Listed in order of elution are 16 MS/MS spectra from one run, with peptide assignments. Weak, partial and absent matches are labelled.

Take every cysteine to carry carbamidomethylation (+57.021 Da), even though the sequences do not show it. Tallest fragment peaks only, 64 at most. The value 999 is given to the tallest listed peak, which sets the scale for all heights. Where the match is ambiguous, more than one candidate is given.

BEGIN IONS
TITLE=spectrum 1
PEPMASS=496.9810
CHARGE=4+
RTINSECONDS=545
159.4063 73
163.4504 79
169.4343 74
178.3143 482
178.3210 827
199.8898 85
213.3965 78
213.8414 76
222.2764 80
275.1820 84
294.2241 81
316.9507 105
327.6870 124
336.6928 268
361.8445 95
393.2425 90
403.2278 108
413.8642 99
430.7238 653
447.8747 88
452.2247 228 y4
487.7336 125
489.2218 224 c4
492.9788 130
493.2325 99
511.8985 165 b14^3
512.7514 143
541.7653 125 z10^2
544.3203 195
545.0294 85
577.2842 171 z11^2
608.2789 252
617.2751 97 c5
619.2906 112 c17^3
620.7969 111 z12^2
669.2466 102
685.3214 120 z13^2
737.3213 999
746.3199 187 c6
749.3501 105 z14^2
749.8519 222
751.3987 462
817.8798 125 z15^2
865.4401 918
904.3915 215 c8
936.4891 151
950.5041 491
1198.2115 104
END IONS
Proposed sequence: YGNHQESAQHVNPAPAHQ
Probability correct: 90%
Error: +0.7 ppm; Intensity explained: 20%

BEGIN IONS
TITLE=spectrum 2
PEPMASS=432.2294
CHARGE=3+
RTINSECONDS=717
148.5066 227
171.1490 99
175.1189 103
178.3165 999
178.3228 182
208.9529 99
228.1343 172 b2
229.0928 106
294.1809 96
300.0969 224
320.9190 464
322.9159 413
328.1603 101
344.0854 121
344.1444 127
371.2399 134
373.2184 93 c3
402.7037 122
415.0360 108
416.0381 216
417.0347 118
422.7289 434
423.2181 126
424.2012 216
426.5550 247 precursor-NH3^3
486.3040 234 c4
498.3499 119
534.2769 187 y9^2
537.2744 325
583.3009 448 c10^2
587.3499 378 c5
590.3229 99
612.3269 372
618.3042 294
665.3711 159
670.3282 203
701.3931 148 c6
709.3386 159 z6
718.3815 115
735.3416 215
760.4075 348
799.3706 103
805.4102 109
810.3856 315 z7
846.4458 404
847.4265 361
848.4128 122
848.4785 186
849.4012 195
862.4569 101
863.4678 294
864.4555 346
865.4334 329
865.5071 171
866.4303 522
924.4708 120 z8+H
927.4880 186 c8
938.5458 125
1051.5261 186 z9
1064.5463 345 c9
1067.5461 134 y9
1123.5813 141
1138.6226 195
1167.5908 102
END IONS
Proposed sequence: LNQITNEPHTK
Probability correct: 99%
Error: -1.0 ppm; Intensity explained: 24%

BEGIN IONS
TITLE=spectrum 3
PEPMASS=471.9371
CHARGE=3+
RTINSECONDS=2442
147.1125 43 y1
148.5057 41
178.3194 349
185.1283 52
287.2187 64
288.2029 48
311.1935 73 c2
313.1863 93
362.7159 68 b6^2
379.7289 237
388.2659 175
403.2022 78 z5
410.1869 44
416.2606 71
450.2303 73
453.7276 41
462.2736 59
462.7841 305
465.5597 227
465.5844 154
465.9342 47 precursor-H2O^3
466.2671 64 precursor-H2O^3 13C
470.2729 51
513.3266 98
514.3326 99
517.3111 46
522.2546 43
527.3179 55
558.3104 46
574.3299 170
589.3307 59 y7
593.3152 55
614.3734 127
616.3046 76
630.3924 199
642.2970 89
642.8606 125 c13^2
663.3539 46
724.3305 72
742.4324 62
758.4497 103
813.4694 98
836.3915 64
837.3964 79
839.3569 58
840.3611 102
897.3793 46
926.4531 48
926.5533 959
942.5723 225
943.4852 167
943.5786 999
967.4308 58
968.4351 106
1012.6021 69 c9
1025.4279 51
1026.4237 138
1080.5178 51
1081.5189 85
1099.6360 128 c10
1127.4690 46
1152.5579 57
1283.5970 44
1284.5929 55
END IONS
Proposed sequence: RHFAVLTGLSGAGK
Probability correct: 90%
Error: +0.5 ppm; Intensity explained: 10%

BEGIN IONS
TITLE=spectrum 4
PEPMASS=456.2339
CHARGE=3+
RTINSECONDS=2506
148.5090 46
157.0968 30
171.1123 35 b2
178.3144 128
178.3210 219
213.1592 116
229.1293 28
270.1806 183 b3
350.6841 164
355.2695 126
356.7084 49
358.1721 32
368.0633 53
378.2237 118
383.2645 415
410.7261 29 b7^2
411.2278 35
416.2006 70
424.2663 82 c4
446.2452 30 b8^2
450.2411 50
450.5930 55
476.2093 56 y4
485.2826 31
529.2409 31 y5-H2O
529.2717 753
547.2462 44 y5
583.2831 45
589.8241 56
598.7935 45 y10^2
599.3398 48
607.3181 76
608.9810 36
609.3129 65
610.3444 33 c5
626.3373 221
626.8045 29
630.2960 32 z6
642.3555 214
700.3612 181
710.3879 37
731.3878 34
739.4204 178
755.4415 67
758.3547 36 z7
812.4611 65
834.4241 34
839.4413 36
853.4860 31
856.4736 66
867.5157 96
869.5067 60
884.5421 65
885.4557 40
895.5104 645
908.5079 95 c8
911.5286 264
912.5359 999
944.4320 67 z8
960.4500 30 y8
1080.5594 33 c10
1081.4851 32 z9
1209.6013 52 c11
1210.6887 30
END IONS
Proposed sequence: VAVHWQVADGER
Probability correct: 90%
Error: +0.7 ppm; Intensity explained: 13%

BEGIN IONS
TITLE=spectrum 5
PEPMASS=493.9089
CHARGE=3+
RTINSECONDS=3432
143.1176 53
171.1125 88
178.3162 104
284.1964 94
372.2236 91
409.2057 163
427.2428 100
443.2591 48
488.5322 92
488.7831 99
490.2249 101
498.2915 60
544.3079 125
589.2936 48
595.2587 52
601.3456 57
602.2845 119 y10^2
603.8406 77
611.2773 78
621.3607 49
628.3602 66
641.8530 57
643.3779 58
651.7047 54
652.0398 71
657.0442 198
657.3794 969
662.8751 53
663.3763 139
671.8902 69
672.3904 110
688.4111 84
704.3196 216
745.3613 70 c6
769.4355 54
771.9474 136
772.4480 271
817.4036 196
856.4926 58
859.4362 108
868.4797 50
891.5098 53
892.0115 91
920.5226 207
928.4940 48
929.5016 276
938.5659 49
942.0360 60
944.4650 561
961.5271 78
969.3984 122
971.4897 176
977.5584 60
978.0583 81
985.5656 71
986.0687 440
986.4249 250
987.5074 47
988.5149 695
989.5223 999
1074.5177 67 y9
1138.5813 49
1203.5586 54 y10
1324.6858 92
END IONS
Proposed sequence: YLEANHTLDEFK
Probability correct: 90%
Error: +0.5 ppm; Intensity explained: 3%

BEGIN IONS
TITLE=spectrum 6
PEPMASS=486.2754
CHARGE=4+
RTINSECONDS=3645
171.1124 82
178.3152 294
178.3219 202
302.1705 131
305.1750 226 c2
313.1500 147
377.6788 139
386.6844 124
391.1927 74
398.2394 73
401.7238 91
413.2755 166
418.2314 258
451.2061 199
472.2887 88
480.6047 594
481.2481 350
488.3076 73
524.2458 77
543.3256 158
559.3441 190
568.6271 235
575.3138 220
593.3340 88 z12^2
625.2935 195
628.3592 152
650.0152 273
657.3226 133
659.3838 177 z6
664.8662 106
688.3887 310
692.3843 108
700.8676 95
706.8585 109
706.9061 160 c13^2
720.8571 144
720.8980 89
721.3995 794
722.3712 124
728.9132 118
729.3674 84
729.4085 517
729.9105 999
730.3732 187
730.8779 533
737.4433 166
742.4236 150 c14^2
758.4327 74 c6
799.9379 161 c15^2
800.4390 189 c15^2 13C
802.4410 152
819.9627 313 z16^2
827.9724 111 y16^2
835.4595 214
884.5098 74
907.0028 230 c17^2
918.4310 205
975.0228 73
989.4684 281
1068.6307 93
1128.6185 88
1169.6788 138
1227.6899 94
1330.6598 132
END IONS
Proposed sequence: MRKPDLAAAIAEKADLTK
Probability correct: 90%
Error: +0.4 ppm; Intensity explained: 15%

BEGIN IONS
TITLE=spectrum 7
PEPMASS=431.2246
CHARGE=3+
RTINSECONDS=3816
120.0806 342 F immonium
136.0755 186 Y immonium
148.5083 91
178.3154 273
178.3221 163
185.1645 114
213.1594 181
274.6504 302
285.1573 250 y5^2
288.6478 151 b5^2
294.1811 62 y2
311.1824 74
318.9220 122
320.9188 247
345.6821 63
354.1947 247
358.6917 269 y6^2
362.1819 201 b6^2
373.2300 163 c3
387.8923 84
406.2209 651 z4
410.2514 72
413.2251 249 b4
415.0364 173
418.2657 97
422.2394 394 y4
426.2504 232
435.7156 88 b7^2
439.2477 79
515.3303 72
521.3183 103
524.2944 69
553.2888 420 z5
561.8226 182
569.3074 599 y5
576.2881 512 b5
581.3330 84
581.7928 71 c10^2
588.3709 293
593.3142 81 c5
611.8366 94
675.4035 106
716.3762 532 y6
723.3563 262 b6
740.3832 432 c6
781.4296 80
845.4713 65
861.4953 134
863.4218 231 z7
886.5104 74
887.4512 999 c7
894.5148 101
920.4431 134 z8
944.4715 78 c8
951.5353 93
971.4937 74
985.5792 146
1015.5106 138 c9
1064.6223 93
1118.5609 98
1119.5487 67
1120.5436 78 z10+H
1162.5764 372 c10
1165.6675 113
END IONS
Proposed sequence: RAQGYFFGAFK
Probability correct: 99%
Error: +0.8 ppm; Intensity explained: 63%

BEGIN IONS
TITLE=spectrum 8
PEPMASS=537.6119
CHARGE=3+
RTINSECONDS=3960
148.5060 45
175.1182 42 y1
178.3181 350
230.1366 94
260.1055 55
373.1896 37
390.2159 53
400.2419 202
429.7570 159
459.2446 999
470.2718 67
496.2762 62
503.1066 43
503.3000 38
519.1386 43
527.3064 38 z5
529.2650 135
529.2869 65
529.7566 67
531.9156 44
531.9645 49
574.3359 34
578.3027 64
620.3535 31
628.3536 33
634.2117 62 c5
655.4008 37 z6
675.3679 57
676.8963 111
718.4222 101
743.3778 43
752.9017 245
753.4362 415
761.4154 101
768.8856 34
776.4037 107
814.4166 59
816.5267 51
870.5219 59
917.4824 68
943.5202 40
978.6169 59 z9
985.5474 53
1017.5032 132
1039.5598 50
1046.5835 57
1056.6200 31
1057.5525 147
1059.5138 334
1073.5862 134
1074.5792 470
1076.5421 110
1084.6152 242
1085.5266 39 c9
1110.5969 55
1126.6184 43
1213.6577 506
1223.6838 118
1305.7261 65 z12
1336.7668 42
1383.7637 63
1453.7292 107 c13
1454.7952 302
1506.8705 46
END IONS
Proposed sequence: CEDPDLPLKTPIGR
Probability correct: 90%
Error: +0.3 ppm; Intensity explained: 6%

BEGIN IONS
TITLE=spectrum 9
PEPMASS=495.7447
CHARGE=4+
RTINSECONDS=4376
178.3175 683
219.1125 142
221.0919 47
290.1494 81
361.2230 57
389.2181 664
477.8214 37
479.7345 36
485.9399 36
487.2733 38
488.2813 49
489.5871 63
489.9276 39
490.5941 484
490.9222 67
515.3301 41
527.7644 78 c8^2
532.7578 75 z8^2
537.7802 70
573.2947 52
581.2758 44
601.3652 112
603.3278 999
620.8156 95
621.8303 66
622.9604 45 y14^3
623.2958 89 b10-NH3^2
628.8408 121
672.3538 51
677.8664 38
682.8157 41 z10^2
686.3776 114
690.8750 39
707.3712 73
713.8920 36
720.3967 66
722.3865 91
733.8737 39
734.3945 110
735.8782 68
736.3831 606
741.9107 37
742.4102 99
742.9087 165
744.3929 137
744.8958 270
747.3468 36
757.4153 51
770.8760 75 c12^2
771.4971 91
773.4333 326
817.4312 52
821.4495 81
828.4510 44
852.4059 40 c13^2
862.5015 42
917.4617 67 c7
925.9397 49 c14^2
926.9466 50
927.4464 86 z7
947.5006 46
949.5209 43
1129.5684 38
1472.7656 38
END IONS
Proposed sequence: IPNFQYHHQPFNYFK
Probability correct: 90%
Error: +0.9 ppm; Intensity explained: 8%
Apparently also in the isolation window: FAAVPMLSR, charge 2, m/z 496.27; its peaks: b2 219.1125, b3 290.1494, b4 389.2181, y5 603.3278, y7 773.4333, b8 817.4312

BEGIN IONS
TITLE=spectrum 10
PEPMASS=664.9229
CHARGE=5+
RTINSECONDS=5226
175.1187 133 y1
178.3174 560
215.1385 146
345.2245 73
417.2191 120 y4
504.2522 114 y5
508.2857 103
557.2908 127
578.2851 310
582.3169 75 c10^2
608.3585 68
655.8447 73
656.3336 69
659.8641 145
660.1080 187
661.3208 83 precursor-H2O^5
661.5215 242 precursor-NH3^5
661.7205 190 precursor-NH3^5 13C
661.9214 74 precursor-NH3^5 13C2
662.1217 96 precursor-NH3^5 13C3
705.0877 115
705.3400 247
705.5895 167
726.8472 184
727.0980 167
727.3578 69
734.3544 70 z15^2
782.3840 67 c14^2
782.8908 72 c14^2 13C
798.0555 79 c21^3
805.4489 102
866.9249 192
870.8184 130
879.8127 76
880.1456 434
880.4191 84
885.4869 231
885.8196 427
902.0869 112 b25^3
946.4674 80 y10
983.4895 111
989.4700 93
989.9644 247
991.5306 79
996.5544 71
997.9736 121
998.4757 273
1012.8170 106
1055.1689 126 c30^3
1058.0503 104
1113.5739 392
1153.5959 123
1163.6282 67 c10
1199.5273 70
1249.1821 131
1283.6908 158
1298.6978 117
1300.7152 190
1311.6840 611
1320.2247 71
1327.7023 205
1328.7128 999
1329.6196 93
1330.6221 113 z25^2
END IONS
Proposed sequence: IAHAHDFILQMPDGYQTHLGESGQGLSGGQR
Probability correct: 90%
Error: -0.3 ppm; Intensity explained: 18%

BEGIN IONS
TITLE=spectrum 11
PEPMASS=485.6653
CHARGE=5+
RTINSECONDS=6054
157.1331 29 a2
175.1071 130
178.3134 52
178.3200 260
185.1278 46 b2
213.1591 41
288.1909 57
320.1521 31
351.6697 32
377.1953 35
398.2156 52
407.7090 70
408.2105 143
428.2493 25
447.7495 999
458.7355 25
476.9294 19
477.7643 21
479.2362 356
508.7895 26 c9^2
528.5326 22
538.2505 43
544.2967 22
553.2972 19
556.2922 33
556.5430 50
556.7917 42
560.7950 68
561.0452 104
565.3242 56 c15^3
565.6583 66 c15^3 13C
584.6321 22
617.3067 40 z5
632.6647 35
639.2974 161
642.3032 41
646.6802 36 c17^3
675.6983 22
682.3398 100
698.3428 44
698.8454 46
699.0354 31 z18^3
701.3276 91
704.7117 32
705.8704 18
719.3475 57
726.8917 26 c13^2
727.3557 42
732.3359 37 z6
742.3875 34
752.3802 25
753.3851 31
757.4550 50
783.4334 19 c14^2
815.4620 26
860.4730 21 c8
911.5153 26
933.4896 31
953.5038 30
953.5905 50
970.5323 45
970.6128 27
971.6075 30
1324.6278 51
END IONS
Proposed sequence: AIESITLDREVAHLKDELM[+15.9949]PK
Probability correct: 90%
Error: +7.0 ppm; Intensity explained: 10%

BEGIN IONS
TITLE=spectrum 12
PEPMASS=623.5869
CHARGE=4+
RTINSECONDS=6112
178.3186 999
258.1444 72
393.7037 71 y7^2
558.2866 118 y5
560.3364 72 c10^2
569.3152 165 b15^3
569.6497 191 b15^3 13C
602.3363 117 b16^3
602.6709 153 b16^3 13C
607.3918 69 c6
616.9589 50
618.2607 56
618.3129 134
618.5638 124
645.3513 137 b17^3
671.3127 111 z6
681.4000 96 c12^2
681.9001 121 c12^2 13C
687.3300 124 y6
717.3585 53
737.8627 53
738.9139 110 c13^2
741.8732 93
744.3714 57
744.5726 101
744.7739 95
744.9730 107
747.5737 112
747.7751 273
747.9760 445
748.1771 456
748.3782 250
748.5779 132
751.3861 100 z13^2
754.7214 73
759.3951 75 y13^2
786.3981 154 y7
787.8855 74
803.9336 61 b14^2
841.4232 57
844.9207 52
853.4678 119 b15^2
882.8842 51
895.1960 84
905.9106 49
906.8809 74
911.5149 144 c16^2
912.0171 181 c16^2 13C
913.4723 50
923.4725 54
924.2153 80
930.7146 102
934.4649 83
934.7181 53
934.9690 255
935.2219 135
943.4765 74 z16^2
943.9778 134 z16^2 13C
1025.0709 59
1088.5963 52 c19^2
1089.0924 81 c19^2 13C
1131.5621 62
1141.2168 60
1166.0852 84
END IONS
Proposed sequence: APKPPVTPWKLEDFVVEPQEGK
Probability correct: 90%
Error: +1.1 ppm; Intensity explained: 35%

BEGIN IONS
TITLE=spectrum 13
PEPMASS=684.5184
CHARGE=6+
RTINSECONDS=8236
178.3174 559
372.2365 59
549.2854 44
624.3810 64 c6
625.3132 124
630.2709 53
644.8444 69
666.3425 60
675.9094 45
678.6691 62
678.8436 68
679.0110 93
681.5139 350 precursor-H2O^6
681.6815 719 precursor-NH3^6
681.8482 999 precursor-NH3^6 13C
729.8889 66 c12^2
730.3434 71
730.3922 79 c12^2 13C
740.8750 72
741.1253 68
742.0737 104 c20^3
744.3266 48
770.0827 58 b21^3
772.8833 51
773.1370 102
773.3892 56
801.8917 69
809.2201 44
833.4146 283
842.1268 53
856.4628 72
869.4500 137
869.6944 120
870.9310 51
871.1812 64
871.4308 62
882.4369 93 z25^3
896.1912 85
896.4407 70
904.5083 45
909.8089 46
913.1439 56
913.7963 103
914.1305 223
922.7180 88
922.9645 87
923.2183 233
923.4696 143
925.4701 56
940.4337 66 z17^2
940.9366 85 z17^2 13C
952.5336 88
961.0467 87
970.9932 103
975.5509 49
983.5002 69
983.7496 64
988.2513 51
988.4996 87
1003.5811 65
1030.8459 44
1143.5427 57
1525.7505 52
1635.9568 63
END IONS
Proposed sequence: HAAILTYIDEWKKPVLVGGDTPTSDGYMLFHDVDVAK
Probability correct: 30%
Runners-up: HAAILTYIDEWKKPVIVGGDTPTSDGYMLFHDVDVAK - 30%; something unlisted - 40%

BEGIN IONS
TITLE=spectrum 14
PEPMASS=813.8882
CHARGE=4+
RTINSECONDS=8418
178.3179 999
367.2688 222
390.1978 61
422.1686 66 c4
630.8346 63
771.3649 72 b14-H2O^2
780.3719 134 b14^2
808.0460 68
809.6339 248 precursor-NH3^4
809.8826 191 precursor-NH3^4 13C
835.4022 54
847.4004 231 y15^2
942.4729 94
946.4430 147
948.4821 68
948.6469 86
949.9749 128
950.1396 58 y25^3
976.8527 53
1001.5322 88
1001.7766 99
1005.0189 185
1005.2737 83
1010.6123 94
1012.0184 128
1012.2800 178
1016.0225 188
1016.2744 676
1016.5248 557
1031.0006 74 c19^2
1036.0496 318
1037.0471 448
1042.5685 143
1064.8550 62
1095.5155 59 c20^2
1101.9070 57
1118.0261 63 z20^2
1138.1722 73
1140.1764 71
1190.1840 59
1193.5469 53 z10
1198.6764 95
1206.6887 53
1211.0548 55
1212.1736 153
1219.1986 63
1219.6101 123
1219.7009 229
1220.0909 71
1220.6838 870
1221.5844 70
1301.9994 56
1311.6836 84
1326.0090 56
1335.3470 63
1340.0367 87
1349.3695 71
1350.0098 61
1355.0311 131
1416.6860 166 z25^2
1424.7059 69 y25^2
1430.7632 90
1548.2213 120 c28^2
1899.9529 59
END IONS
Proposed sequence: EMGSFVLTHEDISIPASTQEFAINMSNQR
Probability correct: 60%
Runners-up: something unlisted - 40%

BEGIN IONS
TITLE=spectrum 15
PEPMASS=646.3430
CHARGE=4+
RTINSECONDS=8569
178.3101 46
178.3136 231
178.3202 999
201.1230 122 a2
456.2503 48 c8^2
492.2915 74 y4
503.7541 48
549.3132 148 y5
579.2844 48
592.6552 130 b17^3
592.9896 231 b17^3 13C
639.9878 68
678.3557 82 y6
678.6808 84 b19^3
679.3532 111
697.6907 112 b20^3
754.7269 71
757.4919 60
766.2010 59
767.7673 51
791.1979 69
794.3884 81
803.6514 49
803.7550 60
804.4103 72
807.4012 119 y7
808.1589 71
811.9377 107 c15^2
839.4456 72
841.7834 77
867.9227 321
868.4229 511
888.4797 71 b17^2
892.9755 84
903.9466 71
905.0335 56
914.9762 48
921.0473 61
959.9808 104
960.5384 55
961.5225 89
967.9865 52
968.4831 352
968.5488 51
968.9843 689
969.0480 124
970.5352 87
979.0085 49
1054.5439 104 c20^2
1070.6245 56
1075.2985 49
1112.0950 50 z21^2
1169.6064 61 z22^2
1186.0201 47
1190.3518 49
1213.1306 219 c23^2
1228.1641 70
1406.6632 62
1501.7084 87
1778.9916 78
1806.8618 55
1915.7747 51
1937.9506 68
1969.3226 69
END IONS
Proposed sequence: LDDKVVHSADLIALDAVEEGGIFR
Probability correct: 90%
Error: +1.6 ppm; Intensity explained: 23%

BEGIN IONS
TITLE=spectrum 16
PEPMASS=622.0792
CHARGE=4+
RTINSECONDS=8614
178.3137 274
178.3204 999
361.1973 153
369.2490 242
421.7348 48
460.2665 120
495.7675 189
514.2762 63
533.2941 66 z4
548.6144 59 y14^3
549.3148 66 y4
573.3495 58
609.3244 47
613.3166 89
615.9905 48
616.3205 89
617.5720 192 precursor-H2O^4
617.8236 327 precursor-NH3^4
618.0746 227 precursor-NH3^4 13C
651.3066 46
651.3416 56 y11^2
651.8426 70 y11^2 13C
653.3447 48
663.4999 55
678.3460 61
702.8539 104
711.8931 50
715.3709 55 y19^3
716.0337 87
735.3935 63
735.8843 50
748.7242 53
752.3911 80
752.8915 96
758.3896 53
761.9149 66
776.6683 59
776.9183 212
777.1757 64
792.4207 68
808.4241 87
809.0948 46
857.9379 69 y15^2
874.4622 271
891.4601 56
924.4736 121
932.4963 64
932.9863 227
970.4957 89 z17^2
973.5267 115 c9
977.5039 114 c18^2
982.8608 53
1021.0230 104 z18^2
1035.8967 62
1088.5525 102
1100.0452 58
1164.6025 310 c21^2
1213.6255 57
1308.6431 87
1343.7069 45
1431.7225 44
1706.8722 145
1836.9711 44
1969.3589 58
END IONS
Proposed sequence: EIVSTQIANDLVNHMGITFVQR
Probability correct: 90%
Error: +3.3 ppm; Intensity explained: 26%

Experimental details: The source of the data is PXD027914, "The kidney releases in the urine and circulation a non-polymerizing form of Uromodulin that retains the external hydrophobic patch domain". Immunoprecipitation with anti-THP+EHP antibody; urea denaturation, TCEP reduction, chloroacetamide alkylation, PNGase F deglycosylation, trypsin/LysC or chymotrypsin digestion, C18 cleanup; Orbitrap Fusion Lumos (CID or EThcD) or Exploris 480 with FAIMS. Experimental condition: organism: Homo sapiens; method: Orbitrap Fusion Lumos, trypsin digest, EThcD. The protease here was trypsin. The technique used to fragment the peptides was EThcD.